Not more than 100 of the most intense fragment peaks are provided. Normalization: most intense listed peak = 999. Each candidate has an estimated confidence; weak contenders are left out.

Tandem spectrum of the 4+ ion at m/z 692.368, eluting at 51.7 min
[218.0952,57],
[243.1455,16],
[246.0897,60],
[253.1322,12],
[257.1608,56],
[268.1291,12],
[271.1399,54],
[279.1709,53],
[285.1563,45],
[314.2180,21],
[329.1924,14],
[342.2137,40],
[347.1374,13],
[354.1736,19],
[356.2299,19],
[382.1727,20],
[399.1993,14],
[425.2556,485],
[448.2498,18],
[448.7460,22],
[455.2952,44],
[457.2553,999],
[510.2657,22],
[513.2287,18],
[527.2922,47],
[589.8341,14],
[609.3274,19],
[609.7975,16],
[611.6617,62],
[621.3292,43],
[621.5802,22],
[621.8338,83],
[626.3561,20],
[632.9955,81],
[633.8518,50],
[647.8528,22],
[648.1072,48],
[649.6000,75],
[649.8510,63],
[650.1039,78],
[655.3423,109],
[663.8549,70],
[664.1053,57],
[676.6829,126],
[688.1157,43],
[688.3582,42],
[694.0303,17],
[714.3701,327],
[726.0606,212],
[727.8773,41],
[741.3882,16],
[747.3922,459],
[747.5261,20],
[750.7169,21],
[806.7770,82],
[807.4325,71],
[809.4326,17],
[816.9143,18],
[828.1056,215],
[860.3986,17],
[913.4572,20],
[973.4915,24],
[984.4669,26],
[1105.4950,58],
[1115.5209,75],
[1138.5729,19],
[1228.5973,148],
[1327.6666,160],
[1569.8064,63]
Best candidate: GNIK(+114.04)VLMATNRPDTLDPALM(+15.99)RPGR - probable, 90%
Modified residues: a diglycine remnant of ubiquitin on K4 and oxidation on M20; Molecular formula: C116H200N38O36S2; Theoretical neutral mass: 2765.4429 Da; Bonds covered: 11 of 23; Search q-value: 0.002; Organism: Mus musculus; Neutral mass: 2765.443 Da
Fragment annotation: 257.16 (a3+), 268.13 (b3-NH3+), 285.16 (b3+), 314.22 (K(+114.04)V-CO internal), 329.19 (y3+), 342.21 (K(+114.04)V internal), 356.23 (IK(+114.04) internal), 425.26 (y8-CH4SO++), 448.75 (y8-NH3++), 455.30 (IK(+114.04)V internal), 457.26 (y8++), 510.27 (b4-NH3+), 527.29 (b4+), 589.83 (y11-CH4SO++), 621.33 (y21++++), 621.58 (y21++++ 13C), 621.83 (y11++), 626.36 (b5+), 633.00 (y17+++), 647.85 (b11-H2O++), 649.60 (y22++++), 649.85 (y22++++ 13C), 650.10 (y22++++ 13C2), 676.68 (y18+++), 688.12 (precursor-NH3++++), 714.37 (y19+++), 727.88 (y13++), 747.39 (y20+++), 828.11 (y21+++), 913.46 (y16++)

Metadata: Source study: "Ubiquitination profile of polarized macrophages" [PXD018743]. In terms of species, the sample is from Mus musculus. Recorded for this sample: material: macrophages; treatment: interleukin-4; extract: K-ε-GG ubiquitin remnant peptide enrichment. Enzymatic digestion was performed using trypsin. Tandem mass spectra were obtained on Q Exactive by means of HCD fragmentation.